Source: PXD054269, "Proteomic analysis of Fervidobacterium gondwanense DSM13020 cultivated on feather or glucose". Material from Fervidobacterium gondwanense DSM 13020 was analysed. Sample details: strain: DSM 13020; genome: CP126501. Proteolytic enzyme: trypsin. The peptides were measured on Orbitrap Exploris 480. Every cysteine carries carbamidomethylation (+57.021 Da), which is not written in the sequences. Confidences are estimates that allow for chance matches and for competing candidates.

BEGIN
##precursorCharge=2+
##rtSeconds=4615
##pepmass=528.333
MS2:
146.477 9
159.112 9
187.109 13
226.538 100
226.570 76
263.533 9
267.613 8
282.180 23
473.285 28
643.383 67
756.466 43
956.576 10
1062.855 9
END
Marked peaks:
473.285 → y5
643.383 → y7
756.466 → y8
956.576 → y10
187.109 → b2
282.180 → b3-H2O
159.112 → a2
Proposed peptide: VSILGLGAIGR
Posterior probability: 99%
Calculated mass: 1054.6499 Da
Protein: Phosphoglycerate dehydrogenase (SAMN02745226_00020, A0A1M7RR89)
Order not shown by the fragments: G5-L6, G7-R11